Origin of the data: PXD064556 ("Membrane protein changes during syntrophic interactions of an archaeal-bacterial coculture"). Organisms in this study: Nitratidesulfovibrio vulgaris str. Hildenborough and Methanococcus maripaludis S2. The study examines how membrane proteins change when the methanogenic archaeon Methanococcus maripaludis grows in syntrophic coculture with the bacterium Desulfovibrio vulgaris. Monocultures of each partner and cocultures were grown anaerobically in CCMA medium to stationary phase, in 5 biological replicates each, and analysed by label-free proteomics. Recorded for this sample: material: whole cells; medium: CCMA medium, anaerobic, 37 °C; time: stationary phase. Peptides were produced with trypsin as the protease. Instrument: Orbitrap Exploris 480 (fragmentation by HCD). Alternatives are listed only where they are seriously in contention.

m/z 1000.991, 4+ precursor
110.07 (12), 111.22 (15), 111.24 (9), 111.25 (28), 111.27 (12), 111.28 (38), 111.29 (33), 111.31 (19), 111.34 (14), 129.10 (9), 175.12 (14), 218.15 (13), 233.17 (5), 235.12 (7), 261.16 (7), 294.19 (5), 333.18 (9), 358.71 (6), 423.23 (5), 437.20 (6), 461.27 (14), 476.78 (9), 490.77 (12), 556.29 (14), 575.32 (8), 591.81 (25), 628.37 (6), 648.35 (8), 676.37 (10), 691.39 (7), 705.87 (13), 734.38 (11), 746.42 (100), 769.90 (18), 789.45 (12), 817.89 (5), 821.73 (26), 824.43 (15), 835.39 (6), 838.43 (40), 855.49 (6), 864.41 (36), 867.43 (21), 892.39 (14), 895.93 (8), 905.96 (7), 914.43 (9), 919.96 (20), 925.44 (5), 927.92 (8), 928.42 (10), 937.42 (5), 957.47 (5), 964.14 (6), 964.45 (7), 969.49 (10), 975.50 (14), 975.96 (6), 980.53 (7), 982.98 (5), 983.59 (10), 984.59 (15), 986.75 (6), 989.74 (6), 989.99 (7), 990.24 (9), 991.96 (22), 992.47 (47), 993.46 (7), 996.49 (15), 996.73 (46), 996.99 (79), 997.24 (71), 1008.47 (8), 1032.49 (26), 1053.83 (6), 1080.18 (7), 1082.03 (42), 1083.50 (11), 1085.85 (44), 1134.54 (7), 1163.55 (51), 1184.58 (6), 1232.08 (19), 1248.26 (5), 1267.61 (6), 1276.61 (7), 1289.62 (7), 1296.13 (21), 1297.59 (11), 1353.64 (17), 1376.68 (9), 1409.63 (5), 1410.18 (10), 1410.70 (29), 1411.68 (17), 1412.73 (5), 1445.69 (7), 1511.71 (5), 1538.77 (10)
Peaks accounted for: 175.12 -> y(1) +R | 294.19 -> y(4)^2+ +QKR | 358.71 -> y(5)^2+ +E | 423.23 -> y(6)^2+ +E | 817.89 -> y(13)^2+ | 867.43 -> y(14)^2+ +V | 1032.49 -> y(17)^2+ +NTD | 1082.03 -> y(18)^2+ +V | 1163.55 -> y(19)^2+ +Y | 1232.08 -> y(20)^2+ +H | 821.73 -> y(20)^3+ | 1267.61 -> y(21)^2+ +A | 1296.13 -> y(22)^2+ +G | 864.41 -> y(22)^3+ | 1353.64 -> y(23)^2+ +D | 1410.18 -> y(24)^2+ +I | 1445.69 -> y(25)^2+ +A | 964.14 -> y(25)^3+ | 1085.85 -> y(28)^3+ +PHM | 261.16 -> b(2) +IF | 746.42 -> b(6) | 980.53 -> b(8) +PH | 490.77 -> b(8)^2+ | 556.29 -> b(9)^2+ +M | 591.81 -> b(10)^2+ +A | 648.35 -> b(11)^2+ +I | 1410.70 -> b(12) +D | 705.87 -> b(12)^2+ | 734.38 -> b(13)^2+ +G | 1538.77 -> b(14) +A | 769.90 -> b(14)^2+ | 838.43 -> b(15)^2+ +H | 919.96 -> b(16)^2+ +Y | 969.49 -> b(17)^2+ +V | 1134.54 -> b(20)^2+ +NTD | 957.47 -> y(7)-17 | 233.17 -> a(2) | 996.49 -> parent-18^4+ | 996.73 -> parent-17^4+ | 235.12 -> int. PH | 437.20 -> int. PHMA | 110.07 -> H immonium | 996.99 -> parent-17^4+ isotope | 997.24 -> parent-17^4+ 2nd isotope
Match: IFLTRDPHMAIDGAHYVNTDVWASMGQEEEQKRR
Est. probability: 0.99
Runners-up: -
Molecular formula: C173H266N52O54S2
Protein's organism: Nitratidesulfovibrio vulgaris
Observed mass: 3999.935 Da
Residues whose order the peaks leave open: I1-F2, L3-D6, P7-H8, N18-D20, W22-E28, Q31-R33